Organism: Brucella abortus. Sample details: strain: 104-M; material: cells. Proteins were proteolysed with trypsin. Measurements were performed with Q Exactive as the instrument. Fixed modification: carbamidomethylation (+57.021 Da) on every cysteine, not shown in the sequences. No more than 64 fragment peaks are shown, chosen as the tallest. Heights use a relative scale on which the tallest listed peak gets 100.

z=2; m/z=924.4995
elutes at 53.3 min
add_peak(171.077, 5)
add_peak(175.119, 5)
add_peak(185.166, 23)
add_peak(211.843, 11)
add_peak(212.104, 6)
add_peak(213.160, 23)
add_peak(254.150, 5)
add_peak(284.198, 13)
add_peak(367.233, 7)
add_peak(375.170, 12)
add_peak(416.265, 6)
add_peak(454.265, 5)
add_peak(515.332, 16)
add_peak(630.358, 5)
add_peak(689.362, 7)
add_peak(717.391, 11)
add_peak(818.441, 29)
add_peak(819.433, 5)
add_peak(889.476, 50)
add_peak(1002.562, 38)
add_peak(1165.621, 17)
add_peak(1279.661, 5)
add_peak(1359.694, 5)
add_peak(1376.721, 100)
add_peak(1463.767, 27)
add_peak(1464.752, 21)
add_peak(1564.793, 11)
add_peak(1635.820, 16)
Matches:
1. IVATSPNYLATSDVLQR (prob. 99%)
Modified residues: none
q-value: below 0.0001
Protein: Glycosyl transferase (BruAb1_0563, Q57EJ0)
Organism: Brucella abortus
Ion assignments:
175.119: y1
185.166: a2
212.104: internal PN
213.160: b2
284.198: b3
367.233: b4-H2O
375.170: internal PNY
416.265: y3
454.265: b5-H2O
515.332: y4
630.358: y5
717.391: y6
818.441: y7
889.476: y8
1002.562: y9
1165.621: y10
1279.661: y11
1359.694: y12-NH3
1376.721: y12
1463.767: y13
1564.793: y14
1635.820: y15